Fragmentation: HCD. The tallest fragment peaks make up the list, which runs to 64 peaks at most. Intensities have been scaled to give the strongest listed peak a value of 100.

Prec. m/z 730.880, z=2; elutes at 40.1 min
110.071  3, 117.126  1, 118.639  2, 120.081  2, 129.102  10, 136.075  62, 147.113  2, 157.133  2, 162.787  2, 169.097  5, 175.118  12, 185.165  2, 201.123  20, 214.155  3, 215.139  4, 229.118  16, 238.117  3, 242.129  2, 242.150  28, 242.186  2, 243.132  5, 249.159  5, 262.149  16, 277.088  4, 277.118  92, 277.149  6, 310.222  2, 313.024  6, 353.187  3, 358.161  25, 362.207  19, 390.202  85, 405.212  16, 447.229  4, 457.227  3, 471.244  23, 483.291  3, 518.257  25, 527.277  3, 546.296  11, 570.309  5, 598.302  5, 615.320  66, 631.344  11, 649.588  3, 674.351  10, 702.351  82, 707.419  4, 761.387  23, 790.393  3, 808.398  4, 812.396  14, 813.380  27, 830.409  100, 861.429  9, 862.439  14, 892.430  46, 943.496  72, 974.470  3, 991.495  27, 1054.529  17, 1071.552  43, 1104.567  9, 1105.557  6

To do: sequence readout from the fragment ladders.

The 2+ precursor at m/z 730.880 corresponds to a neutral mass of 1459.745 Da.

Here is the y series, read from the C-terminus and starting from water plus a proton (19.018):
y1 175.118: +156.100 = R
y2 262.149: +87.031 = S
y4 447.229: +185.080 = perhaps A + N, or G + Q (order unknown)
y6 615.320: +168.091 = perhaps A + P (order unknown)
y7 702.351: +87.031 = S
y8 830.409: +128.058 = Q
How far from the last y ion to MH+? 630.34 = a gap, left open

b series read N-terminus first; origin at a proton (1.007):
b2 277.118: +276.111 = perhaps E + F (order unknown)
b3 390.202: +113.084 = L/I
b4 518.257: +128.055 = Q
b5 631.344: +113.087 = L/I
b ion 943.496: +312.152 = a gap, left open
b ion 1071.552: +128.056 = perhaps Q, or A + G (order unknown)
MH+ - H2O - last b ion: 371.19 = a gap, left open

The complement of y 615.320 lies 97.06 from b 943.496: P
The complement of y 447.229 lies 71.04 from b 943.496: A
The complement of y 447.229 lies 57.02 from b 1071.552: G
The complement of y 262.149 lies 128.06 from b 1071.552: Q

These singly charged ions give only part of the sequence: (276.111 Da)LQLQSPAGQSR. L stands for leucine or isoleucine, which have the same mass.

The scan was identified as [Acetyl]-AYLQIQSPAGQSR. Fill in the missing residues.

276.111 Da is [Acetyl]-AY, whose residues add up to 276.111.
Whole peptide: calculated 1459.742 Da, measured 1459.745.

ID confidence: 99%
Fragment matches:
- y(1), 175.12
- y(2), 262.15
- y(4), 447.23
- y(6), 615.32
- y(7), 702.35
- y(8), 830.41
- y(12)(2+), 674.35
- b(2), 277.12
- b(3), 390.20
- b(4), 518.26
- b(5), 631.34
- b(8), 943.50
- b(10), 1071.55
- y(8)-H2O, 812.40
- y(8)-NH3, 813.38
- y(10)-H2O(2+), 527.28
- b(10)-NH3, 1054.53
- a(3), 362.21
- internal PA, 169.10
- internal LQ-CO, 214.16
- internal LQ, 242.15
- internal YLQ, 405.21
- internal LQIQ, 483.29
- imm(Y), 136.08